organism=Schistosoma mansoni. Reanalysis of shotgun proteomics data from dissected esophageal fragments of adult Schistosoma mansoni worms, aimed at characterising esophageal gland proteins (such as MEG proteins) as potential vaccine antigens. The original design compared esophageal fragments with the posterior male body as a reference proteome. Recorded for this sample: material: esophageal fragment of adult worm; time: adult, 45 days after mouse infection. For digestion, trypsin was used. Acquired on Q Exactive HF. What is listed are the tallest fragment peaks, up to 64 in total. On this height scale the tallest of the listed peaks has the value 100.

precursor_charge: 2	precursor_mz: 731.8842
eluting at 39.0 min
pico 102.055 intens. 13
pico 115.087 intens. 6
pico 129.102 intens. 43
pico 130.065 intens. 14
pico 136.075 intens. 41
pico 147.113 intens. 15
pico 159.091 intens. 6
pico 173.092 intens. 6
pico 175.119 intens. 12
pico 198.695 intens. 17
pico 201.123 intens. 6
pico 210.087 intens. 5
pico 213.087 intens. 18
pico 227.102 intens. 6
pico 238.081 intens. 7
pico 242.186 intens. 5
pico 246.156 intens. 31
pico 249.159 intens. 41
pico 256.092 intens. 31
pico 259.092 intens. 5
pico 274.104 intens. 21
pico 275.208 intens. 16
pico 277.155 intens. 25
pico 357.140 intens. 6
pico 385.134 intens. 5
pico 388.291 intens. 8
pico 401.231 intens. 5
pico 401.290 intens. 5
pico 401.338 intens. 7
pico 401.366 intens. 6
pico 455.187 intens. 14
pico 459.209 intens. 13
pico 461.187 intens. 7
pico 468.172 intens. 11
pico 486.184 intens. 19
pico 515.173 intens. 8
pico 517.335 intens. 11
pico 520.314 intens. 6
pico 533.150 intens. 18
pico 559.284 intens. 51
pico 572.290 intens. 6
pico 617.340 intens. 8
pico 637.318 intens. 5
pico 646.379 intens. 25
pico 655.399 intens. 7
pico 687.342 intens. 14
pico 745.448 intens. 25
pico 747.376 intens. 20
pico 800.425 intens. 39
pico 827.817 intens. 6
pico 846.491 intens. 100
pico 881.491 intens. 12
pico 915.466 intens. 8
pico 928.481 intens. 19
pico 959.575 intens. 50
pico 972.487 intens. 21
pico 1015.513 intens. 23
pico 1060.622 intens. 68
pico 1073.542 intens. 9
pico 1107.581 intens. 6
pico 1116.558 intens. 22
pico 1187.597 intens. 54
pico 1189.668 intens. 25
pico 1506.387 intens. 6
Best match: DGTETITVEELKK - almost certain
PTMs: none | Intensity explained: 42% | Backbone bonds with an ion: 10 of 12 | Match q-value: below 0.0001 | Source protein: Sm 20.8 (Sm 20.8, P91804) | Residues: 14-26 | Protein's organism: Schistosoma mansoni | Measured neutral mass: 1461.754 Da
Labelled peaks:
102.055,immonium E
129.102,y1-H2O
147.113,y1
256.092,b3-H2O
274.104,b3
275.208,y2
385.134,b4-H2O
388.291,y3
459.209,internal TVEE
486.184,b5-H2O
517.335,y4
646.379,y5
745.448,y6
846.491,y7
959.575,y8
1060.622,y9
1189.668,y10
Likely co-fragmented peptide: YLATSQLQPTDAR, 2+, precursor 732.38. Ions: y1 175.119, y2 246.156, b2 277.155, y5 559.284, y6 687.342, y7 800.425, y8 928.481, y9 1015.513, y10 1116.558, y11 1187.597